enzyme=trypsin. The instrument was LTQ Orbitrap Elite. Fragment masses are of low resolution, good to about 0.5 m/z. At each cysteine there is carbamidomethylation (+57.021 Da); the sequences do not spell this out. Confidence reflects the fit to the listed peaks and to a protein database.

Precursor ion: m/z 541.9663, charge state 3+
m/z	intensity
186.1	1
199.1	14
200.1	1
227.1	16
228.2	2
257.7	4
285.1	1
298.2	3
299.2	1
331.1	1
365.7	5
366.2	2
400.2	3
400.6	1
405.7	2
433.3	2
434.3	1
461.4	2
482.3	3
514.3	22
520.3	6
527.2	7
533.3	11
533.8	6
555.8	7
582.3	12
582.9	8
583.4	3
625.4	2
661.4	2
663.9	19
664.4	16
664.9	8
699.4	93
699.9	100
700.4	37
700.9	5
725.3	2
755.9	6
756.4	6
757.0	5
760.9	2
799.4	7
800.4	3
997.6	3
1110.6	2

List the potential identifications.
LLAYAEAHQIPIER
Probability: 99%

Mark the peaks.
514.3 = y4 | 257.7 = y4++ | 482.3 = y8++ | 582.3 = y10++ | 663.9 = y11++ | 699.4 = y12++ | 755.9 = y13++ | 227.1 = b2 | 298.2 = b3 | 661.4 = b6 | 997.6 = b9 | 1110.6 = b10 | 555.8 = b10++ | 400.2 = y3-NH3 | 199.1 = a2 | 433.3 = a4